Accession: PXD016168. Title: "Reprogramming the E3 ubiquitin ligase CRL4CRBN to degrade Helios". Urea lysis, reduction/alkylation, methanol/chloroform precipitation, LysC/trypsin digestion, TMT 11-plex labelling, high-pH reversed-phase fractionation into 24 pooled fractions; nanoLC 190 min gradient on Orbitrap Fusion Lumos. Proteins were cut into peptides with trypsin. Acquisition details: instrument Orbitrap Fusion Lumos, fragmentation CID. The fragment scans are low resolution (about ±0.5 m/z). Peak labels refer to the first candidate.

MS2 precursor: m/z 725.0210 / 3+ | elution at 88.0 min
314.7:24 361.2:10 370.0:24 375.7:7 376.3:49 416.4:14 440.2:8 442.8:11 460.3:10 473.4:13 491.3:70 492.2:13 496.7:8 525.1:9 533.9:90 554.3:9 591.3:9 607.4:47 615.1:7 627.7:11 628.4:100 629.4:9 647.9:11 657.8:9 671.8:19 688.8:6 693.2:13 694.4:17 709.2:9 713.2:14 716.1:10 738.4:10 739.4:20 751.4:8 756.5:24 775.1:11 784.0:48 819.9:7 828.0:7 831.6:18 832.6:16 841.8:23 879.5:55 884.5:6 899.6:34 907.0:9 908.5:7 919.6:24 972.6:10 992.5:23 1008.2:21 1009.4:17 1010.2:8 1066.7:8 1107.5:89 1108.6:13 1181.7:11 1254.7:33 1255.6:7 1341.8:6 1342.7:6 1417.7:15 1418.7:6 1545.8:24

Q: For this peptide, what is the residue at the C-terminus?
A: It is lysine (K).

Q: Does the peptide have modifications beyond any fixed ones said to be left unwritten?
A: Yes. What should be reported: a TMT 6/10/11-plex tag on the N-terminus and a TMT 6/10/11-plex tag on K14.

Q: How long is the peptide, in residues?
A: 14 residues long.

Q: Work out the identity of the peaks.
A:
314.7 → y3^2
361.2 → b1
376.3 → y1
440.2 → b6^2
460.3 → y5^2
473.4 → y2-18
491.3 → y2
496.7 → b7^2
533.9 → y6^2
554.3 → b8^2
591.3 → y7^2
607.4 → b3
628.4 → y3
629.4 → y3+i
647.9 → y8^2
694.4 → b4
738.4 → y4-18
739.4 → y4-17
751.4 → b5
756.5 → y4
775.1 → y11-18^2
784.0 → y11^2
841.8 → b12^2 or y12^2
879.5 → b6
899.6 → b13^2
907.0 → y13^2
919.6 → y5
992.5 → b7
1066.7 → y6
1107.5 → b8
1108.6 → b8+i
1181.7 → y7
1254.7 → b9
1255.6 → b9+i
1417.7 → b10
1418.7 → b10+i
1545.8 → b11

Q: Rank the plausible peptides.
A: (tmt)-MMDSGQIDFYQHDK(tmt) - 99%

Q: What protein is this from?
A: Glucocorticoid modulatory element-binding protein 1 (GMEB1, Q9Y692), residues 159 to 172.

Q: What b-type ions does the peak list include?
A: b1, b3, b4, b5, b6, b7, b8, b9, b10, b11 and b13.

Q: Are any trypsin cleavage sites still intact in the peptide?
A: No missed sites.